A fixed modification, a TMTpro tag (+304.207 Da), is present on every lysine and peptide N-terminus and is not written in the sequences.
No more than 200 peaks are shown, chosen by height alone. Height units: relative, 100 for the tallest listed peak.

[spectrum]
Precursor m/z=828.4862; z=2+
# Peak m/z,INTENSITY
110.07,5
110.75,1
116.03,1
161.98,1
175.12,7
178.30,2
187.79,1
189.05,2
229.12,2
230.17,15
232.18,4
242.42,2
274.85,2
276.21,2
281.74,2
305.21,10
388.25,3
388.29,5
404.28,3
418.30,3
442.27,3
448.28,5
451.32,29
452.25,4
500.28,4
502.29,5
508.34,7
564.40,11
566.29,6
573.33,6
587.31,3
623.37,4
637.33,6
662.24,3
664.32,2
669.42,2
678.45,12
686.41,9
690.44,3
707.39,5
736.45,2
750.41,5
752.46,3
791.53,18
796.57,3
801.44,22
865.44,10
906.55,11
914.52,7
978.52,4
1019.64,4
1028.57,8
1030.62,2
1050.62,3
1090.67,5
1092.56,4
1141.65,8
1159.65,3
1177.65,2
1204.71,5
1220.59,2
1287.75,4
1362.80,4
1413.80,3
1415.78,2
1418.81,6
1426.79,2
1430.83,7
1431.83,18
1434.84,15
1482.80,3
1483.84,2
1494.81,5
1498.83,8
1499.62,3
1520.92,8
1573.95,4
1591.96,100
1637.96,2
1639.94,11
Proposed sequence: M[Oxidation]NALDLNLK
Estimated confidence: 99%
Other contenders: none found
Modifications: oxidation on M1
Molecular formula: C60[13C]14H128N14[15N]4O21S
Theoretical neutral mass: 1654.9573 Da
Precursor mass error: +0.3 ppm
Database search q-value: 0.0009
Protein match: Heme oxygenase 2 (Hmox2, O70252)
Neutral mass: 1654.958 Da
Order not shown by the fragments: none
Identified fragments: whole tag = 305.21, y1 = 451.32, b1 = 452.25, b2-64 = 502.29, y2 = 564.40, b2 = 566.29, b3-64 = 573.33, b3 = 637.33, y3 = 678.45, b4-64 = 686.41, b4 = 750.41, y4 = 791.53, b5-64 = 801.44, b5 = 865.44, y5 = 906.55, b6-64 = 914.52, b6 = 978.52, y6 = 1019.64, b7-64 = 1028.57, y7 = 1090.67, b7 = 1092.56, b8-64 = 1141.65, y8 = 1204.71

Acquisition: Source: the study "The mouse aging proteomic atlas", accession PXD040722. The analysed material came from Mus musculus. Peptides were generated by digestion with trypsin. Measurements were performed with Orbitrap Fusion Lumos as the instrument.